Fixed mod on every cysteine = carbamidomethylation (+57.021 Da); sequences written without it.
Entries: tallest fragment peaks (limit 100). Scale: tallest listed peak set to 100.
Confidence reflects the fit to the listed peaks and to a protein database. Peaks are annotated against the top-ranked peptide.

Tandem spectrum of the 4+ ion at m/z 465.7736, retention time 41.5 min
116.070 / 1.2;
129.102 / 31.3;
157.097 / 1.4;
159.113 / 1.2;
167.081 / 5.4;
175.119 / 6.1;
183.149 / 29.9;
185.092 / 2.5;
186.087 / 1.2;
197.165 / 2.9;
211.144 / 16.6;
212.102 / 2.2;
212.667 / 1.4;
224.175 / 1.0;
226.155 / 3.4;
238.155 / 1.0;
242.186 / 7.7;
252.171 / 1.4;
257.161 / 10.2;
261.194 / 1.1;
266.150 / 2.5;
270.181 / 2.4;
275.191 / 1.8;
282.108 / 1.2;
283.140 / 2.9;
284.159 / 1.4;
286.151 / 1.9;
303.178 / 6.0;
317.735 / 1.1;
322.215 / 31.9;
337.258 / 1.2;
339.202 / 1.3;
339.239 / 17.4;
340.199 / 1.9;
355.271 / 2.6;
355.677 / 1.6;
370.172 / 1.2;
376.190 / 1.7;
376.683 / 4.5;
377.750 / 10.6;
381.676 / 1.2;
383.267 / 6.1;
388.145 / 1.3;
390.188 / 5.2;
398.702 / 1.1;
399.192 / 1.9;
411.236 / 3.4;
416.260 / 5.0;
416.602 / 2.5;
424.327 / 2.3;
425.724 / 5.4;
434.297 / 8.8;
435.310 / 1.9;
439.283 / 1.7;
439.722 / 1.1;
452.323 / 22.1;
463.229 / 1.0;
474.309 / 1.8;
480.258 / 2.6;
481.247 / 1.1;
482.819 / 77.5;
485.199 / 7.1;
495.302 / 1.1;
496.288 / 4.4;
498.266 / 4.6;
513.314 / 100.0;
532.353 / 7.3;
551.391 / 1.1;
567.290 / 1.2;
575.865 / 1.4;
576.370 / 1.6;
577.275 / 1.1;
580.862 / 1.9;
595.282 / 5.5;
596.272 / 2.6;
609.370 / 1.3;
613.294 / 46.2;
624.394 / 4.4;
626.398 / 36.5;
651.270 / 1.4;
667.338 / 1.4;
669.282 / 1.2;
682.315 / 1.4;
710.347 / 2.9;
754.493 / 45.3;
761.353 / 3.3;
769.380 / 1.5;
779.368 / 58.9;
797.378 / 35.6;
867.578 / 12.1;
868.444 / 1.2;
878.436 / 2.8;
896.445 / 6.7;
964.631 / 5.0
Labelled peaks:
ion	m/z
internal PS-CO	157.10
internal PS-H2O	167.08
y1	175.12
internal PL-CO	183.15
internal PS	185.09
internal NA	186.09
internal PL	211.14
internal PN	212.10
b2	226.16
internal LK	242.19
y6(3+)	252.17
y4(2+)	257.16
internal PSV-H2O	266.15
internal PNA	283.14
internal PSV	284.16
y2-NH3	286.15
y2	303.18
y8(3+)	322.22
internal PLQ	339.20
internal PLK	339.24
b3	340.20
internal LKI	355.27
b7(2+)	355.68
internal PNAS	370.17
y6(2+)	377.75
internal NASD	388.15
b8-H2O(2+)	390.19
b8(2+)	399.19
b4	411.24
y3	416.26
y11(3+)	416.60
y7(2+)	434.30
b9-H2O(2+)	439.72
internal PLKI	452.32
y8-NH3(2+)	474.31
b5-H2O	480.26
y8(2+)	482.82
internal PNASD	485.20
y4-H2O	495.30
y4-NH3	496.29
b5	498.27
y4	513.31
y9(2+)	532.35
y10(2+)	575.87
y10(2+) 13C	576.37
b6-H2O	595.28
b6-NH3	596.27
y5-NH3	609.37
b6	613.29
y11(2+)	624.39
y5	626.40
b7	710.35
y6	754.49
a8	769.38
b8-H2O	779.37
b8	797.38
y7	867.58
b9-H2O	878.44
b9	896.45
y8	964.63
Shortlist:
  KPNASDPSVPLKIPLQR 0.99
Modifications: none; Monoisotopic mass: 1859.0629 Da; Share of listed intensity explained: 88%; Bonds covered: 15 of 16; Neutral mass: 1859.065 Da

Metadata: Organism(s): Homo sapiens. Peptides were fragmented with HCD.